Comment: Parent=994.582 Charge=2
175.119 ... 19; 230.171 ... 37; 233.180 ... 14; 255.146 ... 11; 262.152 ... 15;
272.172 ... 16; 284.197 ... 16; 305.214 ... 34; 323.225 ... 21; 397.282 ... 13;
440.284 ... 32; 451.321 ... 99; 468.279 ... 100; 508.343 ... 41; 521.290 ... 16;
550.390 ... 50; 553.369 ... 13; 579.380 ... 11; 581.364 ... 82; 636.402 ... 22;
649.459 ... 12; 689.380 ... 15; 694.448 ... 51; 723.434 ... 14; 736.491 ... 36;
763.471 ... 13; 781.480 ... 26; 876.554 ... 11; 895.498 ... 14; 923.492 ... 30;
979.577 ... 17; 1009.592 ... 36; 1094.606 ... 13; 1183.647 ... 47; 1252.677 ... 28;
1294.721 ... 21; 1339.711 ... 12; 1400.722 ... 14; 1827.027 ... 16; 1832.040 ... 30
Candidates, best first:
1. [+304.2071]-YIISLDQDSVVK[+304.2071]	99%
Modified residues: a TMTpro tag on the N-terminus and a TMTpro tag on K12 | Calculated monoisotopic mass: 1987.1487 Da | Intensity explained: 61% | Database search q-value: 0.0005 | From protein: Prostaglandin F2 receptor negative regulator (PTGFRN, Q9P2B2) | Location: 604-615 | Organism: Homo sapiens
Peak labels: 305.214 (tag ion) | 440.284 (a1) | 451.321 (y1) | 468.279 (b1) | 550.390 (y2) | 553.369 (a2) | 581.364 (b2) | 649.459 (y3) | 694.448 (b3) | 736.491 (y4) | 763.471 (b4-H2O) | 781.480 (b4) | 876.554 (b5-H2O) | 979.577 (y6) | 1009.592 (b6) | 1094.606 (y7) | 1252.677 (b8) | 1294.721 (y9) | 1339.711 (b9)

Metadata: The sample under study is from Homo sapiens. Cleavage enzyme: trypsin. The instrument in this experiment was Q Exactive HF-X. These are deconvoluted peaks, so an ion of higher charge, the precursor included, can appear at its 1+ m/z.